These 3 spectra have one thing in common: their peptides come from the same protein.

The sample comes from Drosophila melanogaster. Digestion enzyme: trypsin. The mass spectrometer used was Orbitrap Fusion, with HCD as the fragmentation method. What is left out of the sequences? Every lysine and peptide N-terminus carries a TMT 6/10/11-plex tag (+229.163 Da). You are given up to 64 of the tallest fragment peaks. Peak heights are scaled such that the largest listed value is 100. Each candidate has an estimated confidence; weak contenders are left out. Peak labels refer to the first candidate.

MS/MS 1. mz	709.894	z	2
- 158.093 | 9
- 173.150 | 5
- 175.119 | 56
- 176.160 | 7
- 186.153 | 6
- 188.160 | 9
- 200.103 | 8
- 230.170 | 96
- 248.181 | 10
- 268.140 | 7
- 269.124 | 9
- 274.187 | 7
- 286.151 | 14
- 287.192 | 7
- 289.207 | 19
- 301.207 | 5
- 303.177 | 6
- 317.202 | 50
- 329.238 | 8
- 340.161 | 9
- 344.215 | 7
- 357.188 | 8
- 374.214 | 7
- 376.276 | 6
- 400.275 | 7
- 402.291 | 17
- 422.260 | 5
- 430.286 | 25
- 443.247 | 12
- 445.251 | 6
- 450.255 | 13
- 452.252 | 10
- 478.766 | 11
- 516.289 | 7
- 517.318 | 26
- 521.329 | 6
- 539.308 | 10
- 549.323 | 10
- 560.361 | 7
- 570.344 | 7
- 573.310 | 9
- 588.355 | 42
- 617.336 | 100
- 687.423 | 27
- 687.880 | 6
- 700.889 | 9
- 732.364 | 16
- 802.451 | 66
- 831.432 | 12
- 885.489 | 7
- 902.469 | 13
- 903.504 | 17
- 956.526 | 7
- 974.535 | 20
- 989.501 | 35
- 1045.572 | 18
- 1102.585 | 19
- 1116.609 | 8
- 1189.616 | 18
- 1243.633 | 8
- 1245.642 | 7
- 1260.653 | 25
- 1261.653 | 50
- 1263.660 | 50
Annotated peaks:
175.119: y1+ +R
303.177: y2+ +Q
374.214: y3+ +A
445.251: y4+ +A
516.289: y5+ +A
617.336: y6+ +T
732.364: y7+ +D
831.432: y8+ +V
902.469: y9+ +A
989.501: y10+ +S
1102.585: y11+ +I
317.202: b1+ +S
430.286: b2+ +I
517.318: b3+ +S
588.355: b4+ +A
687.423: b5+ +V
802.451: b6+ +D
903.504: b7+ +T
974.535: b8+ +A
1045.572: b9+ +A
1116.609: b10+ +A
158.093: y1-NH3+
286.151: y2-NH3+
357.188: y3-NH3+
570.344: b4-H2O+
885.489: b7-H2O+
956.526: b8-H2O+
289.207: a1+
402.291: a2+
560.361: a4+
700.889: p-H2O++
200.103: int. AQ
230.170: whole tag
Sequence: SISAVDTAAAQR, probability 99%

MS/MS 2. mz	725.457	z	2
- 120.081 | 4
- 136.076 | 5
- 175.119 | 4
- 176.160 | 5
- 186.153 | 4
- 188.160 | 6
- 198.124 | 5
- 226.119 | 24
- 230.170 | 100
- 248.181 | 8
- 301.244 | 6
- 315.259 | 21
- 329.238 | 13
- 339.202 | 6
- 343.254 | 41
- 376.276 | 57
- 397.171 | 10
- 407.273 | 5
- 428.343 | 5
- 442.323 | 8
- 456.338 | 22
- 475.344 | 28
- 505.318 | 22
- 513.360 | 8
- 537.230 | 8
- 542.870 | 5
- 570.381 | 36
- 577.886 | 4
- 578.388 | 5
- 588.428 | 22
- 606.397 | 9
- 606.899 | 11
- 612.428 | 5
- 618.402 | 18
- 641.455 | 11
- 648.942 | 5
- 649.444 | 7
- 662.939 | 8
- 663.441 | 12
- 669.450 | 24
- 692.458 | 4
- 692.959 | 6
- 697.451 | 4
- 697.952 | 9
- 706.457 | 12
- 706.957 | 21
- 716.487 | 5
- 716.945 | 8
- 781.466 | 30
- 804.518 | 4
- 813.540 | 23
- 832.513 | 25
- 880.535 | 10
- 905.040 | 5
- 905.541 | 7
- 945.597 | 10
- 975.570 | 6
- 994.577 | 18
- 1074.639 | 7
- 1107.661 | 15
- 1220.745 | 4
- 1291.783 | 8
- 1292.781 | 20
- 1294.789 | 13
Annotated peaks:
376.276: y1+ +K
505.318: y2+ +E
618.402: y3+ +I
781.466: y4+ +Y
880.535: y5+ +V
994.577: y6+ +N
1107.661: y7+ +L
343.254: b1+ +L
456.338: b2+ +L
570.381: b3+ +N
669.450: b4+ +V
832.513: b5+ +Y
945.597: b6+ +I
1074.639: b7+ +E
315.259: a1+
428.343: a2+
641.455: a4+
804.518: a5+
716.945: p-NH3++
136.076: imm(Y)
230.170: whole tag
Sequence: LLNVYIEK, probability 99%

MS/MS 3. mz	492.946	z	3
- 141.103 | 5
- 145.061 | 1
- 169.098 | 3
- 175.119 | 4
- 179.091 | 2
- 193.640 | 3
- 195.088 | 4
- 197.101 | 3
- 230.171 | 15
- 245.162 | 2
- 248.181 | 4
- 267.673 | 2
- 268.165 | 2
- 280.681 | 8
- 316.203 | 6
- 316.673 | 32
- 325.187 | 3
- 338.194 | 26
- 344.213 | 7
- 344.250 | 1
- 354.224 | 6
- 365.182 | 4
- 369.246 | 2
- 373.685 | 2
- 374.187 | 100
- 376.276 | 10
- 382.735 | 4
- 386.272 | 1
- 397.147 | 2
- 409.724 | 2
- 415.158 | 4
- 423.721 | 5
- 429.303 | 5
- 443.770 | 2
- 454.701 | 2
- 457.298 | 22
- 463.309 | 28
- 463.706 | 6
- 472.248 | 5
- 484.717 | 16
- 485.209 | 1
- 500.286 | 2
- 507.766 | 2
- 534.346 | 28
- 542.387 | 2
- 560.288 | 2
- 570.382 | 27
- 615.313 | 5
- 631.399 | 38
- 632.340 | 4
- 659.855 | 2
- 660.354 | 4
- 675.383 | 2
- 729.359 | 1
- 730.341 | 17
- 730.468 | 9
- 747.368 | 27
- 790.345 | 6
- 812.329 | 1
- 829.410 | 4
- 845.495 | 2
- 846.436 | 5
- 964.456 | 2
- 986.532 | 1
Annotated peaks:
376.276: y1+ +K
463.309: y2+ +S
534.346: y3+ +A
267.673: y3++
631.399: y4+ +P
316.203: y4++
730.468: y5+ +V
845.495: y6+ +D
386.272: b1+ +R
193.640: b1++
632.340: b3+ +MD
316.673: b3++
747.368: b4+ +D
374.187: b4++
846.436: b5+ +V
423.721: b5++
472.248: b6++ +P
507.766: b7++ +A
500.286: b2-NH3+
615.313: b3-NH3+
729.359: b4-H2O+
730.341: b4-NH3+
365.182: b4-H2O++
829.410: b5-NH3+
141.103: int. PA-CO
169.098: int. PA
268.165: int. VPA
230.171: whole tag
Sequence: RMDDVPASK, probability 99%

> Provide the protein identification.
CLIP-associating protein (chb, Q9NBD7).

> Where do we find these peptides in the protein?
RMDDVPASK (209-217), SISAVDTAAAQR (580-591), LLNVYIEK (1463-1470).

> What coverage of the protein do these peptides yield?
Coverage: 29 of 1491 residues, 2%.